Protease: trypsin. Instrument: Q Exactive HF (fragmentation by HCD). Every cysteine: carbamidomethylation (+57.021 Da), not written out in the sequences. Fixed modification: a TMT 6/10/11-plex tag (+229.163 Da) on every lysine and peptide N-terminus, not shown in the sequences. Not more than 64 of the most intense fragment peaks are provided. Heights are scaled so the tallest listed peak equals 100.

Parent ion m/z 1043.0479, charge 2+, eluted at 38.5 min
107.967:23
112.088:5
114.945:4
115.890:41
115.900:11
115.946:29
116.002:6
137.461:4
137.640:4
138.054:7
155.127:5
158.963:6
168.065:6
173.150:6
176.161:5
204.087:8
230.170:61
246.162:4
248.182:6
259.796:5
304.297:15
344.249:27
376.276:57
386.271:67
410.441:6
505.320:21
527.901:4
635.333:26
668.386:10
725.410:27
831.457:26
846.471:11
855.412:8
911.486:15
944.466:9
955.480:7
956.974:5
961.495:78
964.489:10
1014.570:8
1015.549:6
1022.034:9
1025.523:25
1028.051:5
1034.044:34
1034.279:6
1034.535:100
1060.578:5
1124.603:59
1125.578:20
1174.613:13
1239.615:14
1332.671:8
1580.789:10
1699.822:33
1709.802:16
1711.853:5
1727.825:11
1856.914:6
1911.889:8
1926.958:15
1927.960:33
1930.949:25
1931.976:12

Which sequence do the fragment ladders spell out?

The precursor at m/z 1043.0479 with charge 2+ has a neutral mass of 2084.081 Da.

From a start of water plus a proton (19.018), the y ions read from the C-terminal end:
y1 376.276: +357.258 = K(+229.16)
y2 505.320: +129.044 = E
y3 668.386: +163.066 = Y
y4 725.410: +57.024 = G
y5 911.486: +186.076 = W
y6 1025.523: +114.037 = N
y7 1124.603: +99.080 = V
y8 1239.615: +115.012 = D
y? 1699.822: +460.207 = a gap (residues unknown)
Intact peptide (MH+) less the final y ion: 385.27 = R with the terminal +229.16

Beginning at a proton (1.007), read the b ions from the N-terminus:
b1 386.271: +385.264 = R with the terminal +229.16
b? 846.471: +460.200 = a gap (residues unknown)
b? 961.495: +115.024 = D
b? 1060.578: +99.083 = V
b? 1174.613: +114.035 = N
b? 1580.789: +406.176 = a gap (residues unknown)
From the last b ion to the whole peptide (MH+, less water): 486.29 = a gap that fits E + K(+229.16) (order open)

What the steps support is R[460.200]DVNWGYEK; they leave the rest open.

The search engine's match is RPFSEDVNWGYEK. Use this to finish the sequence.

Gap 460.200 -> PFSE (460.196)
The peptide's calculated mass is 2084.073 Da.

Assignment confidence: confident, 99%
Identified fragments:
112.09,immonium R-17
230.17,cleaved tag
376.28,y1
386.27,b1
505.32,y2
668.39,y3
725.41,y4
846.47,b5
855.41,b12(2+)
911.49,y5
944.47,b6-17
961.50,b6
1025.52,y6
1034.04,prec-18(2+)
1034.54,prec-17(2+)
1060.58,b7
1124.60,y7
1174.61,b8
1239.62,y8
1580.79,b11
1699.82,y12
1709.80,b12